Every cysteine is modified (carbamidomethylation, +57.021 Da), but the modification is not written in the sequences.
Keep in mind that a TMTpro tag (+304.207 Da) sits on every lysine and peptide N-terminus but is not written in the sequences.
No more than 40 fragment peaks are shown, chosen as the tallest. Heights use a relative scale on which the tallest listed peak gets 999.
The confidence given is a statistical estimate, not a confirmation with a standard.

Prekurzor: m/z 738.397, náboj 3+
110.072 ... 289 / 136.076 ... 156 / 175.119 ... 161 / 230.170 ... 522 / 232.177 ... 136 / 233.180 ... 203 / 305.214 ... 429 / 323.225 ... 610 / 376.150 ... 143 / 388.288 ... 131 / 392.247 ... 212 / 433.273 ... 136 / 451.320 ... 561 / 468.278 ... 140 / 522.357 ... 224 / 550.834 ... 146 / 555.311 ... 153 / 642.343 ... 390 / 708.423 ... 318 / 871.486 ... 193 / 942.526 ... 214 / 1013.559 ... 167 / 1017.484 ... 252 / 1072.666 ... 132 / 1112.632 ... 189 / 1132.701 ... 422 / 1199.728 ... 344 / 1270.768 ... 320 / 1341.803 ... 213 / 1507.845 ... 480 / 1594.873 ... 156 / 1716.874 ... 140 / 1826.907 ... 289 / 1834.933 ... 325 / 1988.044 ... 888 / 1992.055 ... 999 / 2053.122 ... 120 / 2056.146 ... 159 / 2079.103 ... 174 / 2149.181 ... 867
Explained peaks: 451.32 (y1 +K) | 392.25 (b1 +S) | 555.31 (b2 +Y) | 642.34 (b3 +S) | 1017.48 (b6 +PYD) | 1132.70 (y7-64) | 1507.85 (y10-64) | 1594.87 (y11-64) | 136.08 (Imm-Y) | 305.21 (intact tag)
Best match: SYSPYDM(+15.99)LESIRK (probable, 90%)
Modified residues: oxidation on M7; Explained intensity: 27%; Cleavages seen: 5 of 12; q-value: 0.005; Measured neutral mass: 2212.169 Da; Residues whose order the peaks leave open: P4-D6, M7-R12

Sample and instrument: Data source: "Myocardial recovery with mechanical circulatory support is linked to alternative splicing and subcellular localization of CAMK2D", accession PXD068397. Sample origin: Homo sapiens. The digesting enzyme was trypsin. The data come from Q Exactive HF-X. Fragments with a clear isotope pattern were recalculated as singly charged ions.